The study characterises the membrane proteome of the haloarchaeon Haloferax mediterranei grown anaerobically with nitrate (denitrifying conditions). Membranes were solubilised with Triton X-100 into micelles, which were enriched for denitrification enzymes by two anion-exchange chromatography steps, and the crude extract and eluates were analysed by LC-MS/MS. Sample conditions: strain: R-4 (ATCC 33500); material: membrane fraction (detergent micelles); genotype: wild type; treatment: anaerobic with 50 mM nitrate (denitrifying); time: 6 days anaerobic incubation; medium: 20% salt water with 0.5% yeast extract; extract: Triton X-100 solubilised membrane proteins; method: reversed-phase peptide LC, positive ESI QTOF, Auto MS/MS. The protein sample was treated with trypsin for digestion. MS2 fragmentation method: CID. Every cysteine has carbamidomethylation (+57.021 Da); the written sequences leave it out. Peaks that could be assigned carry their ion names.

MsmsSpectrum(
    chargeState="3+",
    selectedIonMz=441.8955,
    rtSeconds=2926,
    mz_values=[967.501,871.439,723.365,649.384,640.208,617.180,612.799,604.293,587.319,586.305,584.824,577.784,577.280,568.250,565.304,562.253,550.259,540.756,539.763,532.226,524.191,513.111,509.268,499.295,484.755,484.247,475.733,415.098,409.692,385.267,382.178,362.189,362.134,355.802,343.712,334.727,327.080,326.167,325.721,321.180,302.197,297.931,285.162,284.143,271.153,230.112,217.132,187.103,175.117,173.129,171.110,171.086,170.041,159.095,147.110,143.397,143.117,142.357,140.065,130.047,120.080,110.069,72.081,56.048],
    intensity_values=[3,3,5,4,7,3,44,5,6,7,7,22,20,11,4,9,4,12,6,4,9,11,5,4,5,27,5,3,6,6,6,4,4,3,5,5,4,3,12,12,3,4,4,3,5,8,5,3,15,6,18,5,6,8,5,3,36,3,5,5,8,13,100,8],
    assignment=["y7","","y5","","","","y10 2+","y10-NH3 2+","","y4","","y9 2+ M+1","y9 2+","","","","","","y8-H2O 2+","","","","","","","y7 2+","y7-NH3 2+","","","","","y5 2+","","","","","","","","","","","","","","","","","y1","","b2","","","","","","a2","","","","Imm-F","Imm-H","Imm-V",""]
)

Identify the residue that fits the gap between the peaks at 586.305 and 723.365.
Gap 137.060: histidine (H), residue mass 137.059.

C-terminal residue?
The residue is arginine (R).

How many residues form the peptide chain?
Peptide length = 11 residues.

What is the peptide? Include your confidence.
{"VAGEPFHPWQR": 0.90}

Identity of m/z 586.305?
At m/z 586.305: y4, corresponding to the last 4 residues (PWQR), charge 1+.